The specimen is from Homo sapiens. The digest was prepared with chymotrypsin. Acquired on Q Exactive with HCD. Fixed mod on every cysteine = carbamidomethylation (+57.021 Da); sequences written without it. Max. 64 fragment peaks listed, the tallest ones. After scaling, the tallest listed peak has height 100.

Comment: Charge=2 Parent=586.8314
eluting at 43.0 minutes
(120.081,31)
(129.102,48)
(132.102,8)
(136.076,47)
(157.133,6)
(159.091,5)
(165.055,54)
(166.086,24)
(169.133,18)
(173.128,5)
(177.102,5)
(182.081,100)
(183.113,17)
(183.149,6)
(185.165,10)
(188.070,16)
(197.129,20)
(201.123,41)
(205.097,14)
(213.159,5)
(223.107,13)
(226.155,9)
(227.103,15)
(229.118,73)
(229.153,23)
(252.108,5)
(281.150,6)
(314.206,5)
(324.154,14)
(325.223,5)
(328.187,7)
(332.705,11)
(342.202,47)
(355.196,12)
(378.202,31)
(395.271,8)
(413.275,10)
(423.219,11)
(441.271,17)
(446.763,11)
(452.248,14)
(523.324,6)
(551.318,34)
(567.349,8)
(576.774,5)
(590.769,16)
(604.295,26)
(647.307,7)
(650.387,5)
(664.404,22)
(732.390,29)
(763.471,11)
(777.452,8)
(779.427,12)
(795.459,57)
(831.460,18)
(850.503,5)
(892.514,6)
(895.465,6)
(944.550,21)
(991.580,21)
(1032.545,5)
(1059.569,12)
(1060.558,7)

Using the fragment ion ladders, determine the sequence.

Neutral precursor mass: 1171.648 Da, from m/z 586.8314 at charge 2+.

Reading from the C-terminal end, the y series starts at water plus a proton (19.018):
y1 182.081: +163.063 = Y
y2 281.150: +99.069 = V
y3 378.202: +97.052 = P
y5 604.295: +226.093 = maybe E + P; order not shown
y6 732.390: +128.095 = K
y7 831.460: +99.070 = V
y8 944.550: +113.090 = L/I
y9 1059.569: +115.019 = D
What is left from the last y ion to MH+: 113.09 = L/I

b series | from N-terminus | start H+ (1.007):
b2 229.118: +228.111 = maybe D + L/I, or E + V, or M + P; order not shown
b3 342.202: +113.084 = L/I
b4 441.271: +99.069 = V
b(n) 795.459: +354.188 = a stretch that the mass alone does not identify
b(n) 892.514: +97.055 = P
b(n) 991.580: +99.066 = V
Going from the last b ion to the whole peptide (MH+ minus water): 163.06 = Y

The steps fix LDLVK[226.093 Da]PVY, where a mass stands for residues that they leave open. Mass does not tell L from I, so L stands for either.

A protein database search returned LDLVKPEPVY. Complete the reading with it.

226.093 = PE (calculated 226.095)
The whole peptide comes to 1171.649 Da, against 1171.648 measured.

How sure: 99%
Fragment matches:
- immonium Y, 136.076
- PV-CO internal, 169.133
- y1, 182.081
- LV-CO internal, 185.165
- PV internal, 197.129
- a2, 201.123
- LV internal, 213.159
- KP internal, 226.155
- PE internal, 227.103
- b2, 229.118
- y2, 281.150
- a3, 314.206
- PEP internal, 324.154
- VKP internal, 325.223
- DLV internal, 328.187
- b3, 342.202
- KPE internal, 355.196
- y3, 378.202
- a4, 413.275
- b4, 441.271
- b8++, 446.763
- KPEP internal, 452.248
- y5, 604.295
- y6, 732.390
- b7-H2O, 777.452
- b7, 795.459
- y7, 831.460
- b8, 892.514
- y8, 944.550
- b9, 991.580
- y9, 1059.569